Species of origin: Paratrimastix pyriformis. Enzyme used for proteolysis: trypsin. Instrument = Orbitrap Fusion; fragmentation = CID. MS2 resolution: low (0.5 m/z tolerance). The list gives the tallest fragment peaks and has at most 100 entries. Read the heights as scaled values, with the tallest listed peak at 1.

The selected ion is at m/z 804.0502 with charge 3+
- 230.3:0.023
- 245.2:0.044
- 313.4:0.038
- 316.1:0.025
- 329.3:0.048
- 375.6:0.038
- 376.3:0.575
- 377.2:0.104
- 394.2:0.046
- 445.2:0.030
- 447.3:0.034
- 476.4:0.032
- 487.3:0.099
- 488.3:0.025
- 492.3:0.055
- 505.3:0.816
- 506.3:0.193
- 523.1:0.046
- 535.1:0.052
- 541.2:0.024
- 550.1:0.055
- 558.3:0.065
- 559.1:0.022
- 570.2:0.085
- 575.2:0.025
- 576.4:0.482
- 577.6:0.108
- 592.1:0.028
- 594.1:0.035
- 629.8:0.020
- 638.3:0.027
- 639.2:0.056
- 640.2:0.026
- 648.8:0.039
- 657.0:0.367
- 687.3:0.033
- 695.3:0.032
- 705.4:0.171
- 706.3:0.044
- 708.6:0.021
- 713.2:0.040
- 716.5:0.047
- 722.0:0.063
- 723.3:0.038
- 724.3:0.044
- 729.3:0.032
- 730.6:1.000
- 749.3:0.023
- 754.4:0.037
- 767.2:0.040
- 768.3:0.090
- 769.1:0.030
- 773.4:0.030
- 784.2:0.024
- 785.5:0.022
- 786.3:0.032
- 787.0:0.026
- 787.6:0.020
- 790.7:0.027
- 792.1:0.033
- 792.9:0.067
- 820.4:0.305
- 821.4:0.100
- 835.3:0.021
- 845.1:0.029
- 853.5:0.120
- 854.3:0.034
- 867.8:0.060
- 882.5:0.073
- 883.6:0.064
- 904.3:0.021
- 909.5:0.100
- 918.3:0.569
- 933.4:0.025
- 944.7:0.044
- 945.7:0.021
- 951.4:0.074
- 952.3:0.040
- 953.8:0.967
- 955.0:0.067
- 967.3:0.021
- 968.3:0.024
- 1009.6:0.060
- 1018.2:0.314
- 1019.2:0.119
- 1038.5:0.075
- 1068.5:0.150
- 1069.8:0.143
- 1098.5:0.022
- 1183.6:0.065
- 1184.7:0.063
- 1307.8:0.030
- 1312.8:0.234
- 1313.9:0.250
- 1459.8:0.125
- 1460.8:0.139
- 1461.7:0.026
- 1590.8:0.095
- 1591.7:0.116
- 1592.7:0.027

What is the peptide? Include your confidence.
{"(tmt)-VYFENWDEFMDEAEK(tmt)": "99%"}

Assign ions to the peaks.
m/z 376.3: y1
m/z 505.3: y2
m/z 576.4: y3
m/z 705.4: y4
m/z 820.4: y5
m/z 1098.5: y7
m/z 329.3: b1
m/z 492.3: b2
m/z 768.3: b4
m/z 882.5: b5
m/z 1068.5: b6
m/z 1183.6: b7
m/z 1312.8: b8
m/z 657.0: b8^2
m/z 1459.8: b9
m/z 730.6: b9^2
m/z 1590.8: b10
m/z 853.5: b11^2
m/z 918.3: b12^2
m/z 953.8: b13^2
m/z 1018.2: b14^2
m/z 487.3: y2-18
m/z 377.2: y1 isotope
m/z 506.3: y2 isotope
m/z 706.3: y4 isotope
m/z 769.1: b4 isotope
m/z 821.4: y5 isotope
m/z 1460.8: b9 isotope
m/z 1591.7: b10 isotope

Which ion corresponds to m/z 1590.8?
Peak m/z 1590.8 -> b10: the first 10 residues (VYFENWDEFM), charge 1+.

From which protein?
Signal recognition particle 9 kDa protein (PAPYR_4414, A0ABQ8UQP1), residues 2 to 16.

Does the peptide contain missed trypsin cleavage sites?
Zero.